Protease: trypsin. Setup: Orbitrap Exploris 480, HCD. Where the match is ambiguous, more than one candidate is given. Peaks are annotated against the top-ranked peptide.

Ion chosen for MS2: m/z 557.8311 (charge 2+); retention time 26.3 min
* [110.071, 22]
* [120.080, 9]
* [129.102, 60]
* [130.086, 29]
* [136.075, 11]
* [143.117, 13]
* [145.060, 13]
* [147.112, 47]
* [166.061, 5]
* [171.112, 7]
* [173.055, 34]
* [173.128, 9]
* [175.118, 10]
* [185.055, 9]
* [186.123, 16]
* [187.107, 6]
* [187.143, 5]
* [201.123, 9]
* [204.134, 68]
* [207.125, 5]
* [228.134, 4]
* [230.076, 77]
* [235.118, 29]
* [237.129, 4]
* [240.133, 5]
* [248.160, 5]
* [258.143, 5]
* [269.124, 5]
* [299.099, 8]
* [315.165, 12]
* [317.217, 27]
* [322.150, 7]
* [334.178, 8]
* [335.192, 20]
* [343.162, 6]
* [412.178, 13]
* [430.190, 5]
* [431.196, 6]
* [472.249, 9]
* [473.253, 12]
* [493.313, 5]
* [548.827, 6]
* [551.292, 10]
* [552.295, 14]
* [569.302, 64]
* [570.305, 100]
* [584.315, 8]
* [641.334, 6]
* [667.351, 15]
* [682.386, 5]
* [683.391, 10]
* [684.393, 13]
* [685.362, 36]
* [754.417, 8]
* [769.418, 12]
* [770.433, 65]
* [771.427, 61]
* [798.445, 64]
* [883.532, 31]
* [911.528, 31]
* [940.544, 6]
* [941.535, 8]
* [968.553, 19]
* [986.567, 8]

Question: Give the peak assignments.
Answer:
  147.11 y1
  204.13 y2
  317.22 y3
  493.31 y9^2
  584.32 b5
  685.36 b6
  798.45 b7
  911.53 b8
  968.55 b9
  129.10 y1-18
  130.09 y1-17
  186.12 y2-18
  187.11 y2-17
  269.12 b2-17
  667.35 b6-18
  334.18 b6-18^2
  883.53 a8
  548.83 precursor-18^2

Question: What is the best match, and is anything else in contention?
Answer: {"ERINATILGK": "secure"}

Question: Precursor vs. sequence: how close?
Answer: The calculated m/z is 557.8326, so the error is -2.7 ppm.